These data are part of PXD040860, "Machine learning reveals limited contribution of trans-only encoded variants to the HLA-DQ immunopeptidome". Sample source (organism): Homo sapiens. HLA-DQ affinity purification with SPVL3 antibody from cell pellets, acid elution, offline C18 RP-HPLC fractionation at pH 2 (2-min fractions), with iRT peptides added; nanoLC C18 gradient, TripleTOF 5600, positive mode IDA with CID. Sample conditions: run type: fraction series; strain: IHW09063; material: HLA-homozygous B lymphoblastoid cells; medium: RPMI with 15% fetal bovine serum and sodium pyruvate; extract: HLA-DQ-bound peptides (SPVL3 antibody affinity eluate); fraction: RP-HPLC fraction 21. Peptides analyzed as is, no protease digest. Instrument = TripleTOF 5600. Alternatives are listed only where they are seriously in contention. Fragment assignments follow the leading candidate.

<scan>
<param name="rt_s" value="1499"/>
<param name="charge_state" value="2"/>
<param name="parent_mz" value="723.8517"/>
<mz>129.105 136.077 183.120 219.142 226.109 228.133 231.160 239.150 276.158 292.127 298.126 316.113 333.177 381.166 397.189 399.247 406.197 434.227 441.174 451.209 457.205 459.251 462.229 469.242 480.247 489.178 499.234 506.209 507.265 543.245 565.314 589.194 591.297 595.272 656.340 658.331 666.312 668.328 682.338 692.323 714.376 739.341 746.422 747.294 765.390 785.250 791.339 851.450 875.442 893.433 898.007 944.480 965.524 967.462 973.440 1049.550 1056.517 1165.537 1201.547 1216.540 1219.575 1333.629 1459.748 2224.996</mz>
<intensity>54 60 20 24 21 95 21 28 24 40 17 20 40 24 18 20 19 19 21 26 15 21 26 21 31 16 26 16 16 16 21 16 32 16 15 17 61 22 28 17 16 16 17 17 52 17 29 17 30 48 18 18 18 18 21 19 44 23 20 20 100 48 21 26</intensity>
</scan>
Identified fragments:
- 333.177: y3+
- 480.247: y4+
- 595.272: y5+
- 666.312: y6+
- 765.390: y7+
- 893.433: y8+
- 1056.517: y9+
- 1219.575: y10+
- 1333.629: y11+
- 228.133: b2+
- 682.338: b5+
- 967.462: b8+
- 462.229: y4-H2O+
- 875.442: y8-H2O+
- 1201.547: y10-H2O+
- 658.331: y11-H2O++
- 292.127: YQ internal
- 441.174: NYY internal
- 136.077: immonium Y
Leading candidate: INYYQVADFKDA, near certain, 99%
Modifications: none
Precursor error: +4.2 ppm
Share of listed intensity explained: 46%
Bond coverage: 9 of 11
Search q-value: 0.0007
Neutral mass: 1445.689 Da
Order taken from the database: K10-A12